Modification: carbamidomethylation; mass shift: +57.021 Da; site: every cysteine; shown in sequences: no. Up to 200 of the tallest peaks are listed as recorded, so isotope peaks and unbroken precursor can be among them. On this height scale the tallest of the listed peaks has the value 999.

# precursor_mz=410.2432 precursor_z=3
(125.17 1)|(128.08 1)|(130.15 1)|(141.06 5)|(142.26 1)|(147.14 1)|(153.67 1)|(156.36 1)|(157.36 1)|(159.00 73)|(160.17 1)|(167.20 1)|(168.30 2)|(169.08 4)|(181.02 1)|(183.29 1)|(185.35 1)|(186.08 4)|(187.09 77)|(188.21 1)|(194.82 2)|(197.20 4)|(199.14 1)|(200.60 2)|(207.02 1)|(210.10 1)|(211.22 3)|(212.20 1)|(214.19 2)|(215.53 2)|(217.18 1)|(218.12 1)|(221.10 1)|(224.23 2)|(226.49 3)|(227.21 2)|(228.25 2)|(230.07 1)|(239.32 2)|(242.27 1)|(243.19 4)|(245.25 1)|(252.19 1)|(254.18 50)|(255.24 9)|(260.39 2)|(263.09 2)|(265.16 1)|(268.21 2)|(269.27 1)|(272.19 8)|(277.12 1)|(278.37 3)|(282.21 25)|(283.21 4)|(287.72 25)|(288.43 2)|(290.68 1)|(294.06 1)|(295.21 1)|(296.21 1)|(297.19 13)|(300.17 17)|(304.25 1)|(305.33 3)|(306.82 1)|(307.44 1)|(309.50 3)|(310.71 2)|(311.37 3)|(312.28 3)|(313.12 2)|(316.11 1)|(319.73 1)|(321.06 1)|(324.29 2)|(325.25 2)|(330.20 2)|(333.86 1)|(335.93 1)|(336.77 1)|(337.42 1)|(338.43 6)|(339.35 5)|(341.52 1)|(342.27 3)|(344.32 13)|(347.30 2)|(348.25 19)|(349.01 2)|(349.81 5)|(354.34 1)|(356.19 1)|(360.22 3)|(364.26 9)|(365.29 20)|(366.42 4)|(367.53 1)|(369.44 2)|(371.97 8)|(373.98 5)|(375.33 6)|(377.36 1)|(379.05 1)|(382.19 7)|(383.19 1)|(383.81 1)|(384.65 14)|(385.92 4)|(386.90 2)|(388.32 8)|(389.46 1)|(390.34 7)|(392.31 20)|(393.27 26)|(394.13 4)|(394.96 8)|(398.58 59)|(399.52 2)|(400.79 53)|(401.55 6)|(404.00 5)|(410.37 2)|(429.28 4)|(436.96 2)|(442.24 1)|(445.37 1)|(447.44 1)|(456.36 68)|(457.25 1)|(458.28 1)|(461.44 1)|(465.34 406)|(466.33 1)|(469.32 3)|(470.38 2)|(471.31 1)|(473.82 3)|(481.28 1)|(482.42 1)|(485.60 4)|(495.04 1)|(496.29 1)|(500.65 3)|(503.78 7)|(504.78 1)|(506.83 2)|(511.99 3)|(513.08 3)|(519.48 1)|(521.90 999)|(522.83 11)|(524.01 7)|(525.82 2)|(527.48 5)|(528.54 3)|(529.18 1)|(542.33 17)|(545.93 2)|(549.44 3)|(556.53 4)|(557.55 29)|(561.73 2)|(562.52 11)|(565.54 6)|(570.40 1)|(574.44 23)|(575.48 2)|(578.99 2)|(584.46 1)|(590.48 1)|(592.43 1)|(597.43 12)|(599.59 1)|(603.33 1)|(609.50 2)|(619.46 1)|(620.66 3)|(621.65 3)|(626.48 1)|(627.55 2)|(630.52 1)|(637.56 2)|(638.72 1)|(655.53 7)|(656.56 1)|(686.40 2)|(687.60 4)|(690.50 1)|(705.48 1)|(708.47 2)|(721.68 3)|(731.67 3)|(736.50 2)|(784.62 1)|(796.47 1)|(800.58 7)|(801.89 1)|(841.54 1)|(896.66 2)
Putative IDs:
1. DAIELIADKIK (near certain, 99%)
Chemical formula: C55H97N13O18
Calculated mass: 1227.7075 Da
Error: +0.3 ppm
Share of listed intensity explained: 72%
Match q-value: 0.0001
Protein match: Uncharacterized protein (NWMN_1746, A0A0H3KHB9)
Taxon: Staphylococcus aureus
Residues the ladder does not order: A7-K11
Identified fragments: 159.00 a2, 187.09 b2, 282.21 b3-H2O, 287.72 y5++, 400.79 y7++, 456.36 y8-H2O++, 465.34 y8++, 521.90 y9++, 557.55 y10++, 574.44 y5, 575.48 y5 iso1

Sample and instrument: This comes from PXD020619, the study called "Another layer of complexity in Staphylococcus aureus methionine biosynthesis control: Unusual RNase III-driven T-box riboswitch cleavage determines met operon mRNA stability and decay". Sampled organism(s): Staphylococcus aureus subsp. aureus str. Newman. Cleaved with trypsin. Note that fragmentation was by CID. Fragment tolerance: 0.5 m/z.